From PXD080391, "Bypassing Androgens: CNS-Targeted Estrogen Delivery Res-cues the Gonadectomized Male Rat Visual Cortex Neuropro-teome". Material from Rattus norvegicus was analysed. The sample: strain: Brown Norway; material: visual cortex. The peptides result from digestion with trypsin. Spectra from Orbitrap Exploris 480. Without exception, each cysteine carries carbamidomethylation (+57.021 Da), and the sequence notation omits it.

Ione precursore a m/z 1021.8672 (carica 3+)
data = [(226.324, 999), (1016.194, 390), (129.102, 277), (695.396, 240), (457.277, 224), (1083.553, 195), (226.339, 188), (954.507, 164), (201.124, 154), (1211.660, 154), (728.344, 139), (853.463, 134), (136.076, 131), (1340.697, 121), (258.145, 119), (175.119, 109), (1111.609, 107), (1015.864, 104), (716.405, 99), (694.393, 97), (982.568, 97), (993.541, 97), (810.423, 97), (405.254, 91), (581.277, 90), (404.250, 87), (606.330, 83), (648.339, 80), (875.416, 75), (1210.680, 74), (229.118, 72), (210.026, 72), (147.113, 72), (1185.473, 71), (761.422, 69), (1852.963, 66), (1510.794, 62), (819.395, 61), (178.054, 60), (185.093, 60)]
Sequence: SGLLAGDRLVEVNGENVEKETHQQVVSR
Confidence: 90%
Monoisotopic mass: 3062.5745 Da
Precursor mass error: +1.7 ppm
Explained intensity: 35%
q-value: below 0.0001
Species: Rattus norvegicus
Interpreted peaks: y1 175.119, y6 716.405, y7 853.463, y8 954.507, y9 1083.553, y10 1211.660, y10++ 606.330, y11 1340.697, b3 258.145, b10 982.568, b11 1111.609, b12 1210.680, b15 1510.794, p-H2O+++ 1015.864, p-NH3+++ 1016.194